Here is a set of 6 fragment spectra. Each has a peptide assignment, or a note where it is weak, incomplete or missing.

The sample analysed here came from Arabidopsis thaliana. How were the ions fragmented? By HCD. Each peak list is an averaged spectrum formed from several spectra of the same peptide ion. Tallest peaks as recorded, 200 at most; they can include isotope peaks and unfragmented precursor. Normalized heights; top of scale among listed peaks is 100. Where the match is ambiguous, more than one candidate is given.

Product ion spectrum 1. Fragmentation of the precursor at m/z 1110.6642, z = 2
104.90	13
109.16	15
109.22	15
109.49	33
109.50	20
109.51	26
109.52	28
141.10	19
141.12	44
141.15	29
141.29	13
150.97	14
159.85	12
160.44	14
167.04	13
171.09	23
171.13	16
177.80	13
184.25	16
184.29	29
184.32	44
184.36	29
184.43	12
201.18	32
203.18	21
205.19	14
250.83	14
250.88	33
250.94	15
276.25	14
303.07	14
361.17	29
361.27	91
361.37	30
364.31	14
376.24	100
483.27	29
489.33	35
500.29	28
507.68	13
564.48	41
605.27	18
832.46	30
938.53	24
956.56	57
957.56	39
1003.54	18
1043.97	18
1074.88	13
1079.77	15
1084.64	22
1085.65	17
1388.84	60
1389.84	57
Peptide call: [+304.2054]-ALLDDPVFRPLVEK[+304.2054], 60%
Identified fragments: 1388.84 (y9); 376.24 (b1); 489.33 (b2); 832.46 (b5); 1389.84 (y9 M+1)

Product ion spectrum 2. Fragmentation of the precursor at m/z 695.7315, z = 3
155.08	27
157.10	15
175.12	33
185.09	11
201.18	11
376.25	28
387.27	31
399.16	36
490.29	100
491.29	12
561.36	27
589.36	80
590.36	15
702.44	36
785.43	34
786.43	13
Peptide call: [+304.2054]-ANVLLPSPGFPWDLVR, 90%
Molecular formula: C92[13C]7H153N24[15N]O24
Residues whose order the peaks leave open: L5-F10, P11-D13, L14-V15
Identified fragments: 175.12 (y1); 387.27 (y3); 785.43 (y6); 376.25 (b1); 490.29 (b2); 589.36 (b3); 702.44 (b4); 561.36 (a3); 155.08 (internal PG); 157.10 (internal PS-CO); 185.09 (internal PS); 399.16 (internal PWD); 491.29 (b2 M+1); 590.36 (b3 M+1); 786.43 (y6 M+1)

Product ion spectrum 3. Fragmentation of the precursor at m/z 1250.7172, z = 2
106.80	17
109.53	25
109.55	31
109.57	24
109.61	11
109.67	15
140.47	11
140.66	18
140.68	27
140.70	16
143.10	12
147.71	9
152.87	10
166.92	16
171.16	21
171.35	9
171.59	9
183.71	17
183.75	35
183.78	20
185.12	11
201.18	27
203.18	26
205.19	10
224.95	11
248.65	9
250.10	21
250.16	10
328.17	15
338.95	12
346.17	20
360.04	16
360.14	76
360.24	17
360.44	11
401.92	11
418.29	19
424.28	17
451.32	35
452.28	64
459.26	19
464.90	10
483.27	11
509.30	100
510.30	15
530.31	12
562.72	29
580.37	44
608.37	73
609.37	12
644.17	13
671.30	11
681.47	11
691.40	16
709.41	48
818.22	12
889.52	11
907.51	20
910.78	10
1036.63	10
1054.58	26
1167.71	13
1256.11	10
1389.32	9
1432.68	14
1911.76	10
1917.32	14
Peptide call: [+304.2054]-FGVTPTFLVNADQLEIK[+304.2054], 98%
Molecular formula: C102[13C]14H186N26[15N]2O32
Residues whose order the peaks leave open: P5-T6, L8-I16
Identified fragments: 451.32 (y1); 452.28 (b1); 509.30 (b2); 608.37 (b3); 709.41 (b4); 907.51 (b6); 1054.58 (b7); 691.40 (b4-H2O); 424.28 (a1); 580.37 (a3); 328.17 (internal PTF-H2O); 346.17 (internal PTF); 459.26 (internal PTFL); 510.30 (b2 M+1); 609.37 (b3 M+1)

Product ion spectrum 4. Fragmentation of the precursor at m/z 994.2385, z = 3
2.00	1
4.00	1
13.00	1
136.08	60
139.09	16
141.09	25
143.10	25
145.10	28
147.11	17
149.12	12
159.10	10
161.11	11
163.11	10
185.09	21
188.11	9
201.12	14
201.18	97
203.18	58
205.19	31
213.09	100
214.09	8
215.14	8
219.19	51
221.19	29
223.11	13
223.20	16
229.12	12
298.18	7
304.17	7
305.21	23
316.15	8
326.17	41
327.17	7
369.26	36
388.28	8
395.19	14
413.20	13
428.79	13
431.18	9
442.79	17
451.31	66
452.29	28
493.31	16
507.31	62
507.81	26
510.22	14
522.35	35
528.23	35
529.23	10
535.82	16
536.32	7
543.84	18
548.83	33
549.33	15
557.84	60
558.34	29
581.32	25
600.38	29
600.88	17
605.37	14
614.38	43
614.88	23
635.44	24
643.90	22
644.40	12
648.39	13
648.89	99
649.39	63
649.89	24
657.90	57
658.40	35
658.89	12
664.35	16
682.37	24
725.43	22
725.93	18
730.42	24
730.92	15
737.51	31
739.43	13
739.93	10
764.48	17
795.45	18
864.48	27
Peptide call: [+304.2054]-K[+304.2054]FETLSYLPDLSDVELAK[+304.2054], 99%
Molecular formula: C116[13C]21H222N29[15N]3O40
Residues whose order the peaks leave open: L8-V14
Identified fragments: 451.31 (y1); 522.35 (y2); 635.44 (y3); 764.48 (y4); 737.51 (b1); 369.26 (b1++); 442.79 (b2++); 507.31 (b3++); 557.84 (b4++); 614.38 (b5++); 657.90 (b6++); 739.43 (b7++); 548.83 (b4-H2O++); 605.37 (b5-H2O++); 648.89 (b6-H2O++); 730.42 (b7-H2O++); 185.09 (internal PD-CO); 201.12 (internal LS); 213.09 (internal PD); 215.14 (internal TL); 229.12 (internal DL); 316.15 (internal DLS); 326.17 (internal LPD); 413.20 (internal PDLS); 431.18 (internal DLSD); 528.23 (internal PDLSD); 136.08 (imm. Y); 305.21 (whole tag); 214.09 (internal PD M+1); 327.17 (internal LPD M+1); 507.81 (b3++ M+1); 529.23 (internal PDLSD M+1); 549.33 (b4-H2O++ M+1); 558.34 (b4++ M+1); 614.88 (b5++ M+1); 649.39 (b6-H2O++ M+1); 649.89 (b6-H2O++ M+2); 658.40 (b6++ M+1); 658.89 (b6++ M+2); 730.92 (b7-H2O++ M+1); 739.93 (b7++ M+1)

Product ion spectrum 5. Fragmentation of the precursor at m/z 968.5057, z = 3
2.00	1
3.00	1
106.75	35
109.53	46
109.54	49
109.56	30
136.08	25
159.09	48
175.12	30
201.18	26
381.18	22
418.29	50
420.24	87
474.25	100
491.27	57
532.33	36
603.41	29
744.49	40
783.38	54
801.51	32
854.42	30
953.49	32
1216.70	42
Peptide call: [+304.2054]-IGGVIGYDNTLWNGSVVAPPDAPMR, 90%
Molecular formula: C123[13C]7H203N34[15N]O38S
Residues whose order the peaks leave open: V4-I5, Y7-V16, P19-D21, A22-M24
Identified fragments: 175.12 (y1); 474.25 (y4); 783.38 (y7); 854.42 (y8); 953.49 (y9); 418.29 (b1); 532.33 (b3); 744.49 (b5); 801.51 (b6); 381.18 (internal APPD); 136.08 (imm. Y); 159.09 (imm. W)

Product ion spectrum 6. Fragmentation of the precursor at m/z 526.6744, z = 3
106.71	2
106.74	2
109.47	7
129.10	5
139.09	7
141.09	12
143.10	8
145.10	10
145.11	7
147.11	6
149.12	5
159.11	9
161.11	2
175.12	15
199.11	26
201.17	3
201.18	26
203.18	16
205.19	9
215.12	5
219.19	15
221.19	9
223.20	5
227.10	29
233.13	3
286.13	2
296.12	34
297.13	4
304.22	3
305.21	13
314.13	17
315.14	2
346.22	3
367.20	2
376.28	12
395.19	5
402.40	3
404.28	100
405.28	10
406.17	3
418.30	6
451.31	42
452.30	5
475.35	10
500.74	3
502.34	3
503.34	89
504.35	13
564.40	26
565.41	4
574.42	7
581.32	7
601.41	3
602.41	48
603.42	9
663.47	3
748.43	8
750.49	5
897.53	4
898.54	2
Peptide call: [+304.2054]-VVVPESVLK[+304.2054], 99%
Molecular formula: C59[13C]14H128N16[15N]2O19
Residues whose order the peaks leave open: P4-E5
Identified fragments: 451.31 (y1); 564.40 (y2); 663.47 (y3); 750.49 (y4); 404.28 (b1); 503.34 (b2); 602.41 (b3); 897.53 (b6-H2O); 376.28 (a1); 475.35 (a2); 574.42 (a3); 199.11 (internal PE-CO); 227.10 (internal PE); 296.12 (internal PES-H2O); 314.13 (internal PES); 305.21 (whole tag); 297.13 (internal PES-H2O M+1); 315.14 (internal PES M+1); 405.28 (b1 M+1); 504.35 (b2 M+1); 565.41 (y2 M+1); 603.42 (b3 M+1); 898.54 (b6-H2O M+1)